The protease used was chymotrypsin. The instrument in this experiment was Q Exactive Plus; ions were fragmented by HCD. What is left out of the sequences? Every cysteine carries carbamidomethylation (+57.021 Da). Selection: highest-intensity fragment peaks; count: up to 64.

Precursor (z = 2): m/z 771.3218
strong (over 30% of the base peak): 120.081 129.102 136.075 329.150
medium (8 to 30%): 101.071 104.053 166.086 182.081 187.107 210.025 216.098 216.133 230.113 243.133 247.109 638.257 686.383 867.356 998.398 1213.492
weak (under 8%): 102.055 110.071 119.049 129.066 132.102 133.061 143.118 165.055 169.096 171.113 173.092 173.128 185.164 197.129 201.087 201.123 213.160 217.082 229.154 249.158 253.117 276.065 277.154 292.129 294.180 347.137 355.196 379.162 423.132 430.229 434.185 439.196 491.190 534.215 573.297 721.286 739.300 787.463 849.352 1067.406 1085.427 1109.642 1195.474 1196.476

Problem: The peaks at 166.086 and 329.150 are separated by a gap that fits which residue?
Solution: Peak-to-peak difference 163.064; matches tyrosine (Y), residue mass 163.063.

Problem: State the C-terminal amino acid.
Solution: Phenylalanine, F.

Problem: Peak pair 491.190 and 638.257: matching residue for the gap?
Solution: The spacing comes out at 147.067. That corresponds to phenylalanine (F), residue mass 147.068.

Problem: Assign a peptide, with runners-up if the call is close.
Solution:
  SKCDFTQMSQYF (99%)

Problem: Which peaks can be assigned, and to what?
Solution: immonium Q 101.071, immonium M 104.053, immonium F 120.081, immonium Y 136.075, y1 166.086, internal SQ 216.098, b2 216.133, internal TQ 230.113, internal CD 276.065, internal QY 292.129, y2 329.150, internal QMS 347.137, internal SQY 379.162, internal CDF 423.132, b7++ 434.185, y3-H2O 439.196, b4 491.190, b9-H2O++ 534.215, b5 638.257, b6-H2O 721.286, b6 739.300, b7-H2O 849.352, b7 867.356, b8 998.398, b9-H2O 1067.406, b9 1085.427, b10-H2O 1195.474, b10-NH3 1196.476, b10 1213.492